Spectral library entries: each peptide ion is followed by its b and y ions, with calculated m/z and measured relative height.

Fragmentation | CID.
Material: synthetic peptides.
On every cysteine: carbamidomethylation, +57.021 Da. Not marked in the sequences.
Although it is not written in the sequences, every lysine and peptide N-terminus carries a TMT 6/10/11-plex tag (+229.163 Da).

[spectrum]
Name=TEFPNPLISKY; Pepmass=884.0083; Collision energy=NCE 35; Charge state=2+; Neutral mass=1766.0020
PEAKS
331.218=10 <b1>
460.260=57 <b2>
475.300=2 <y6^2>
532.321=2 <y7^2>
539.339=14 <y2>
580.847=6 <y8^2>
607.329=59 <b3>
626.371=69 <y3>
654.382=9 <y9^2>
704.382=8 <b4>
718.903=16 <y10^2>
739.455=26 <y4>
793.471=60 <b10^2>
818.425=40 <b5>
852.539=15 <y5>
915.477=4 <b6>
949.592=59 <y6>
1028.561=26 <b7>
1063.635=10 <y7>
1141.646=38 <b8>
1160.688=100 <y8>
1228.677=6 <b9>
1307.756=36 <y9>
1436.799=9 <y10>

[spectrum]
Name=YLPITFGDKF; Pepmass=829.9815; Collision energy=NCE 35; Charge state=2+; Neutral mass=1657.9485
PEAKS
393.234=41 <b1>
506.318=50 <b2>
523.344=53 <y2>
577.326=3 <y8^2>
603.370=3 <b3>
633.868=3 <y9^2>
638.371=3 <y3>
695.393=12 <y4>
716.454=14 <b4>
747.442=46 <b9^2>
817.502=5 <b5>
842.461=9 <y5>
943.509=16 <y6>
964.570=5 <b6>
1021.592=2 <b7>
1056.593=3 <y7>
1136.619=44 <b8>
1153.646=100 <y8>
1266.729=18 <y9>

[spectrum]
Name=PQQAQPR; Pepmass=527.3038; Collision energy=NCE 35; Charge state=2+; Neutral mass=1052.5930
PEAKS
175.119=7 <y1>
272.172=16 <y2>
400.230=5 <y3>
455.282=14 <b2>
471.267=9 <y4>
583.340=22 <b3>
599.326=9 <y5>
654.377=27 <b4>
727.385=5 <y6>
782.436=100 <b5>
879.489=10 <b6>

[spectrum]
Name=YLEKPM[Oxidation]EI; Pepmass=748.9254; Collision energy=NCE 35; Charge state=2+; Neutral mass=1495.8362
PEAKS
261.145=5 <y2>
393.234=11 <b1>
408.180=1 <y3>
431.749=2 <y5^2>
496.270=3 <y6^2>
496.813=24 <b4^2>
505.233=14 <y4>
506.318=12 <b2>
545.339=3 <b5^2>
552.812=1 <y7^2>
618.857=34 <b6^2>
635.360=23 <b3>
683.378=100 <b7^2>
862.491=8 <y5>
991.533=6 <y6>
992.618=17 <b4>
1089.671=1 <b5>
1104.617=6 <y7>

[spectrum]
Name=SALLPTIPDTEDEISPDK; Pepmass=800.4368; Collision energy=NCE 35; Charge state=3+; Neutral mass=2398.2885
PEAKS
294.681=1 <y3^2>
376.276=16 <y1>
388.239=2 <b2>
491.303=3 <y2>
501.323=10 <b3>
588.355=86 <y3>
614.407=47 <b4>
631.819=2 <y9^2>
675.387=76 <y4>
689.333=3 <y10^2>
711.460=3 <b5>
737.859=19 <y11^2>
788.472=15 <y5>
812.508=4 <b6>
844.925=3 <y13^2>
893.451=7 <y14^2>
917.514=2 <y6>
925.592=100 <b7>
949.993=1 <y15^2>
1032.541=3 <y7>
1137.672=1 <b9>
1161.584=1 <y8>
1367.762=1 <b11>
1474.711=4 <y11>

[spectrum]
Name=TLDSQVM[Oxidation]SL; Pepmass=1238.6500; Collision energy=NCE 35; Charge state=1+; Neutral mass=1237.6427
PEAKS
444.302=6 <b2>
559.329=72 <b3>
646.361=11 <b4>
774.419=60 <b5>
873.488=100 <b6>
908.439=2 <y8>
1020.523=40 <b7>
1107.555=34 <b8>

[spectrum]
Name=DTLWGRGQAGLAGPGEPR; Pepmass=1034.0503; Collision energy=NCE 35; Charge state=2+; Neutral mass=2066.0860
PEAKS
345.197=2 <b1>
446.245=2 <b2>
555.289=2 <y5>
559.329=4 <b3>
607.828=1 <b9^2>
612.310=3 <y6>
633.339=1 <y13^2>
661.850=1 <y14^2>
683.347=2 <y7>
692.880=2 <b11^2>
728.399=2 <b12^2>
745.408=3 <b4>
754.889=1 <y15^2>
756.910=2 <b13^2>
796.431=2 <y8>
802.430=4 <b5>
805.436=1 <b14^2>
811.432=3 <y16^2>
833.947=3 <b15^2>
853.453=11 <y9>
861.955=100 <y17^2>
898.468=9 <b16^2>
924.490=5 <y10>
946.994=3 <b17^2>
958.531=8 <b6>
1015.552=13 <b7>
1052.548=2 <y11>
1109.570=9 <y12>
1143.611=1 <b8>
1214.648=2 <b9>
1265.671=1 <y13>
1271.669=1 <b10>
1322.692=2 <y14>
1384.753=2 <b11>
1455.791=3 <b12>
1512.812=3 <b13>
1666.886=1 <b15>
1795.929=16 <b16>
1892.982=2 <b17>

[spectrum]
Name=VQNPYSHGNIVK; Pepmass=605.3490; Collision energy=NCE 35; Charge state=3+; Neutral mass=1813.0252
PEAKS
376.276=50 <y1>
448.779=40 <y6^2>
475.344=100 <y2>
492.295=10 <y7^2>
528.277=40 <b7^2>
556.788=60 <b8^2>
571.340=50 <b3>
573.827=30 <y8^2>
588.428=40 <y3>
613.809=70 <b9^2>
670.351=60 <b10^2>
702.471=40 <y4>
719.886=20 <b11^2>
759.493=60 <y5>
831.456=50 <b5>
918.488=40 <b6>

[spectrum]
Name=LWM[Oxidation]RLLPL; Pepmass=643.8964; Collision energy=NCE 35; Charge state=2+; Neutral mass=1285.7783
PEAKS
229.155=33 <y2>
343.254=17 <b1>
473.281=17 <b5^2>
529.823=100 <b6^2>
578.349=33 <b7^2>
1058.638=33 <b6>

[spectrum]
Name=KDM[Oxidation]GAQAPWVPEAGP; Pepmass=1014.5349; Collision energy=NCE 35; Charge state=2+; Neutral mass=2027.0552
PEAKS
470.225=31 <y5>
569.293=4 <y6>
587.428=2 <b1>
588.826=7 <b7^2>
637.352=3 <b8^2>
702.455=11 <b2>
730.392=25 <b9^2>
779.926=100 <b10^2>
828.453=2 <b11^2>
849.490=1 <b3>
852.425=13 <y8>
892.974=21 <b12^2>
906.512=3 <b4>
923.462=6 <y9>
928.492=40 <b13^2>
957.003=36 <b14^2>
977.549=5 <b5>
1105.608=9 <b6>
1176.645=31 <b7>
1326.615=2 <y13>
1459.777=6 <b9>
1558.845=60 <b10>